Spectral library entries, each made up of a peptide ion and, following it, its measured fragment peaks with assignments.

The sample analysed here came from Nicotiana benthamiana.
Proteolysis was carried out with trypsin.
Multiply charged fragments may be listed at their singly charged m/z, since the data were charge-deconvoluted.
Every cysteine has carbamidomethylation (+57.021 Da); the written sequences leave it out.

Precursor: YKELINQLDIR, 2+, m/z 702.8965
101.071	3	Q immonium
102.055	3	E immonium
110.072	3	?
120.081	3	?
129.102	100	?
130.065	2	?
136.076	19	Y immonium
143.118	3	?
145.061	2	?
146.060	2	?
147.044	2	?
147.113	4	?
159.076	3	?
159.092	3	?
171.113	2	?
174.055	2	?
175.119	18	y1
183.149	2	?
187.071	3	?
195.113	2	?
198.087	2	?
199.180	3	internal-LI-28
201.123	2	internal-LD-28
215.139	3	internal-EL-28
227.175	2	internal-LI
229.118	2	internal-LD
240.134	4	?
243.109	2	internal-NQ
243.134	4	internal-EL
247.144	4	?
268.129	2	?
271.176	2	y2-17
275.139	6	b2-17
286.139	10	?
288.203	77	y2
292.165	26	b2
303.177	4	?
356.218	2	internal-ELI
357.177	2	internal-QLD
371.229	3	internal-KEL
399.223	13	?
403.197	6	b3-18
403.229	5	y3
421.208	25	b3
484.313	2	internal-KELI
506.298	2	a4
512.308	3	?
516.313	6	y4
534.292	10	b4
619.382	2	a5
644.372	8	y5
647.376	6	b5
741.389	4	y6-17
758.415	48	y6
871.499	46	y7
919.496	4	?
954.528	3	?
984.584	43	y8
1095.611	8	y9-18
1113.626	81	y9
1117.588	10	b9
1241.722	7	y10
1404.788	8	precursor
1405.734	3	?
Confidence: 99%

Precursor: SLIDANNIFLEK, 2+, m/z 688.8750
101.071	6	?
102.055	3	E immonium
120.081	14	F immonium
123.081	4	?
129.102	11	y1-18
130.065	5	?
130.086	11	y1-17
136.076	5	?
147.113	19	y1
159.092	3	?
171.076	4	?
173.128	100	a2
175.087	3	?
175.119	6	?
183.149	4	?
186.087	3	internal-AN
189.087	8	?
199.071	7	?
199.180	13	internal-LI-28
201.123	64	b2
203.102	4	?
211.144	3	?
213.256	12	?
213.262	12	?
217.082	8	?
227.175	12	internal-LI
228.134	7	internal-NI
229.118	14	internal-ID
231.097	4	?
258.144	7	y2-18
261.123	3	?
276.155	10	y2
314.098	7	?
314.207	4	b3
316.129	16	?
332.109	34	?
342.177	5	internal-NNI
369.176	3	?
389.238	11	y3
393.224	5	?
413.214	3	internal-ANNI
415.157	4	internal-DANN
417.197	10	?
429.213	7	?
445.193	10	?
464.261	19	?
479.193	9	?
483.220	4	?
511.215	4	?
528.240	3	?
536.307	26	y4
577.346	27	?
657.298	3	?
658.282	4	?
675.309	5	?
763.436	4	y6
805.458	10	?
877.477	16	y7
948.516	24	y8
1021.532	19	?
1039.588	4	?
1046.516	4	y9-17
1063.541	55	y9
1176.626	23	y10
Confidence: 99%

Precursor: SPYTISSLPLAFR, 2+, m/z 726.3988
102.055	2	?
110.072	2	?
120.081	7	F immonium
123.081	3	?
128.107	1	?
129.102	4	?
136.076	43	Y immonium
143.118	2	?
147.113	3	?
155.081	2	?
157.097	24	a2
157.133	2	internal-LA-28
158.092	1	y1-17
175.119	10	y1
183.149	4	internal-LP-28
185.092	24	b2
185.128	2	internal-LA
186.124	5	?
187.144	2	internal-TI-28
197.128	3	internal-TI-18
201.123	3	internal-IS
211.144	2	internal-LP
215.139	3	internal-TI
228.134	2	?
233.128	8	internal-PY-28
237.123	3	internal-YT-28
247.107	4	internal-YT-18
261.123	7	internal-PY
265.118	6	internal-YT
268.129	2	?
322.187	4	y2
330.144	12	b3-18
344.160	11	internal-PYT-18
348.155	16	b3
360.191	2	?
362.171	6	internal-PYT
369.176	3	?
371.192	2	?
381.213	2	?
393.223	2	y3
404.181	2	?
405.176	2	?
421.208	2	a4
431.192	31	b4-18
449.203	18	b4
457.245	2	?
516.282	3	?
517.262	2	?
526.266	1	?
534.292	3	a5
544.276	10	b5-18
562.287	4	b5
586.335	4	y5-17
603.361	38	y5
613.297	1	?
716.445	11	y6
803.477	24	y7
808.419	5	?
872.498	2	y8-18
890.509	100	y8
1003.593	44	y9
1104.640	47	y10
1267.704	20	y11
1415.768	3	?
Confidence: 99%

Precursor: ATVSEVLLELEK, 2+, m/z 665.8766
100.076	8	?
102.055	11	E immonium
120.081	49	?
123.081	14	?
127.087	7	?
129.102	15	y1-18
130.086	5	y1-17
136.076	16	?
145.097	21	a2
147.113	13	y1
155.081	16	b2-18
159.076	12	?
159.113	6	internal-VS-28
173.092	32	b2
173.128	13	internal-TV-28
175.119	10	?
187.071	7	?
187.108	57	internal-VS
199.071	5	internal-SE-18
201.123	8	internal-TV
217.082	6	internal-SE
231.061	8	?
233.128	6	?
243.134	6	internal-LE
254.150	36	b3-18
258.144	7	y2-18
276.155	11	y2
279.134	100	?
288.203	39	?
298.139	8	internal-VSE-18
298.191	5	?
316.113	5	?
316.150	19	internal-VSE
344.145	4	?
356.217	7	internal-LLE
359.192	4	b4
389.239	16	y3
395.167	6	?
427.222	5	?
429.234	8	internal-SEVL
455.286	6	internal-EVLL
500.272	6	y4-18
517.273	8	?
518.282	25	y4
537.266	5	?
560.276	5	?
588.270	5	?
590.293	7	?
595.282	13	?
630.356	6	y11^2+
631.365	26	y5
671.360	11	?
705.084	6	?
721.331	4	?
744.450	39	y6
843.518	34	y7
855.401	4	?
856.549	13	?
864.457	12	?
970.566	6	?
972.561	28	y8
987.586	4	?
1059.592	81	y9
1158.660	21	y10
Confidence: 99%

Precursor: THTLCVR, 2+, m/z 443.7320
101.071	1	?
102.055	3	?
110.072	21	H immonium
112.087	2	R-17 immonium
116.071	1	?
120.081	1	?
122.071	3	?
129.102	8	?
130.086	2	?
133.043	1	C(cam) immonium
136.076	3	?
138.066	1	?
147.113	3	?
150.066	2	?
156.077	1	?
158.092	2	y1-17
166.061	7	?
166.098	2	?
167.093	15	?
175.119	14	y1
178.061	3	?
193.108	3	?
195.088	25	?
204.077	3	?
211.119	7	a2
213.246	5	?
221.103	5	b2-18
222.087	10	?
227.904	3	?
239.114	61	b2
241.860	2	?
244.165	2	?
245.870	1	?
245.914	4	?
263.880	6	?
263.925	2	?
278.125	3	?
281.891	6	?
291.805	2	?
303.214	2	?
322.151	3	b3-18
325.810	8	?
340.161	5	b3
343.821	3	?
356.109	1	?
359.028	3	?
397.795	10	?
412.713	1	?
415.805	8	?
417.191	3	y3-17
417.256	5	?
434.218	6	y3
530.342	2	?
547.302	23	y4
604.323	3	?
630.340	12	y5-18
641.373	1	?
648.350	100	y5
658.334	5	?
767.397	18	y6-18
785.408	13	y6
807.392	5	?
825.402	2	?
868.446	17	?
Confidence: 95%

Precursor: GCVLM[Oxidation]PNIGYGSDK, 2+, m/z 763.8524
101.071	2	?
120.081	2	?
129.102	4	y1-18
133.043	2	C(cam) immonium
136.076	3	Y immonium
147.113	4	y1
175.119	2	?
180.102	11	?
190.064	3	a2
201.033	5	?
212.103	4	internal-PN
213.160	2	internal-VL
214.245	3	?
218.059	35	b2
226.118	20	?
232.111	2	?
244.100	2	?
244.165	3	?
261.127	4	internal-LM[Oxidation]
262.139	2	y2
289.133	2	a3
317.128	30	b3
325.187	2	internal-PNI
339.203	1	?
349.171	2	y3
355.143	3	?
360.195	3	internal-VLM[Oxidation]
365.094	4	?
373.154	4	?
387.172	2	?
402.216	3	a4
406.193	9	y4
430.212	10	b4
434.243	2	?
436.168	3	?
464.163	4	?
468.227	2	?
478.179	2	?
481.192	2	?
486.239	2	?
501.277	2	?
513.249	7	b5-64
517.277	1	?
532.226	2	?
545.271	2	internal-PNIGY
569.256	6	y5
577.247	5	b5
626.278	20	y6
641.332	2	?
739.362	8	y7
804.352	5	?
822.363	2	?
853.405	6	y8
932.447	4	y9-18
933.432	3	y9-17
950.458	100	y9
1033.495	12	y10-64
1079.480	2	y10-18
1097.493	21	y10
1146.579	8	y11-64
1210.576	10	y11
1245.648	2	y12-64
1309.646	2	y12
1462.700	9	?
Confidence: 99%